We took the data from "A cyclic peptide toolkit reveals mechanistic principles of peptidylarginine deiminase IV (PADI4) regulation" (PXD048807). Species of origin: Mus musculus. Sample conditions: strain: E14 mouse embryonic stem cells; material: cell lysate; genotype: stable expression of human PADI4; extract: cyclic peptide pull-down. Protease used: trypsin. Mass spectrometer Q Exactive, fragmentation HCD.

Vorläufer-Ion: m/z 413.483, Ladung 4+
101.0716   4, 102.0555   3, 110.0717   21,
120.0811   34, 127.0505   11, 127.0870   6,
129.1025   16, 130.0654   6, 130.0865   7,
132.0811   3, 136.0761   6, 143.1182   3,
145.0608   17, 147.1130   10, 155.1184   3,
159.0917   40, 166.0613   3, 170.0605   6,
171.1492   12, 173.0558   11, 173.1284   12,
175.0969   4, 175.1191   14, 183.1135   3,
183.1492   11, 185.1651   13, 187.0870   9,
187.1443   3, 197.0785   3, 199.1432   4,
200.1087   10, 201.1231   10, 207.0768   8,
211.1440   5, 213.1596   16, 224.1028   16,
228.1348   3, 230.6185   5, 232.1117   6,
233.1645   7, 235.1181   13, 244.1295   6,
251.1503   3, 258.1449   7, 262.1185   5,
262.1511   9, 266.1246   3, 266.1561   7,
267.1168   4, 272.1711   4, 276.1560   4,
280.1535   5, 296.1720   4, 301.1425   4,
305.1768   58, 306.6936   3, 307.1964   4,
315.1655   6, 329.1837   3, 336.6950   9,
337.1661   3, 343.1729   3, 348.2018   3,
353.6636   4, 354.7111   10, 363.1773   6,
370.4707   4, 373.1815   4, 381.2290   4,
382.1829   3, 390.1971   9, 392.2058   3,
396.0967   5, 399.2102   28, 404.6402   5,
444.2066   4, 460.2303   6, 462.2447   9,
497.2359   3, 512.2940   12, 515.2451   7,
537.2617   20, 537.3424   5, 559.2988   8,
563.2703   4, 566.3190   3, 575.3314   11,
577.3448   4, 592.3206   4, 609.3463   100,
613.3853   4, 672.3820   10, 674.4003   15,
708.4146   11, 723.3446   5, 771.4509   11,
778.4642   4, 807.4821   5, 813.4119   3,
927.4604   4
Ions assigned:
| m/z | ion |
|---|---|
| 609.35 | y5 |
| 305.18 | y5(2+) |
| 399.21 | y3 |
| 110.07 | imm H |
| 145.06 | a2 |
| 674.40 | internal PHQVLV |
| 175.12 | y1 |
| 512.29 | y4 |
| 575.33 | internal PHQVL |
| 173.06 | b2 |
| 708.41 | y6 |
| 672.38 | internal PPHQVL |
| 200.11 | y3(2+) |
| 354.71 | y6(2+) |
| 462.24 | internal PHQV |
| 262.15 | y2 |
| 559.30 | internal PPHQV |
| 460.23 | internal PPHQ |
| 363.18 | internal PHQ |
| 807.48 | y7 |
| 592.32 | y5-17 |
| 296.17 | y5-18(2+) |
| 101.07 | imm Q |
| 370.47 | y13(4+) |
| 382.18 | y3-17 |
| 348.20 | internal PLH |
Likeliest peptide: DGPPHQVLVVPLHSR (confidence 0.99)
PTMs: none | Chemical formula: C74H119N23O20 | Calculated monoisotopic mass: 1649.9002 Da | Protein match: Pre-rRNA-processing protein TSR1 homolog (Tsr1, Q5SWD9) | Protein's organism: Mus musculus